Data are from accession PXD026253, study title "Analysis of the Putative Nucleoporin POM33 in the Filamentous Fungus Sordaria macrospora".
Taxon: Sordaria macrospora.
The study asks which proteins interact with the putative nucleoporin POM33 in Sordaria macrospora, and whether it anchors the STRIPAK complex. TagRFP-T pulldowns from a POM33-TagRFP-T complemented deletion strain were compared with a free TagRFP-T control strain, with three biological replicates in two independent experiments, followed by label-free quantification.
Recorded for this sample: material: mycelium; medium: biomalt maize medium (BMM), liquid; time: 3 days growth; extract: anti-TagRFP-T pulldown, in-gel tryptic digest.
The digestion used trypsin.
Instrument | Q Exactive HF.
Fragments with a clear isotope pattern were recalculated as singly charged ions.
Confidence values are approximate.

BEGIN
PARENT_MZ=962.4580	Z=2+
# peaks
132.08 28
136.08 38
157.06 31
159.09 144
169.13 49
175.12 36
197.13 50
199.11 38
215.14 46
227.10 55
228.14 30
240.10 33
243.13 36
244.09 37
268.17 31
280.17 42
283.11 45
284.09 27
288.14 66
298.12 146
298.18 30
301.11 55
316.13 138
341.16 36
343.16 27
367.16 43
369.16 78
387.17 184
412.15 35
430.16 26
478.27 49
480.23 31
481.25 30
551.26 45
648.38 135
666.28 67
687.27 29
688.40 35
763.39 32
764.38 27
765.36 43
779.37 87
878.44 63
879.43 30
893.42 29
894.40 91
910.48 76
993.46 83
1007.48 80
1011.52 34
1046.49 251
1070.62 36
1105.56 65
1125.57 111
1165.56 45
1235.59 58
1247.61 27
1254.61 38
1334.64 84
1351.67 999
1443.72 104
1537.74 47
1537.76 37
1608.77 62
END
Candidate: EWAWPENTFDFVNLR
Reliability: confident
Modified residues: none | Elemental formula: C91H122N22O25 | Precursor mass error: +3.3 ppm | Intensity explained: 54% | Bonds covered: 9 of 14 | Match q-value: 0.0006 | From protein: Methyltransferase (SMACR_03857, A0A8S9A429) | Measured neutral mass: 1922.901 Da
Annotated peaks: 1351.67 y11+; 387.17 b3+; 298.12 b2-H2O+; 159.09 W immonium; 316.13 b2+; 648.38 y5+; 1125.57 y9+; 1334.64 y11-NH3+; 369.16 b3-H2O+; 910.48 y7+; 288.14 a2+; 1608.77 y13+; 227.10 internal-PE; 1537.74 y12+; 1254.61 y10+; 199.11 internal-PE-CO; 244.09 internal-EN; 175.12 y1+; 1011.52 y8+; 228.14 internal-NL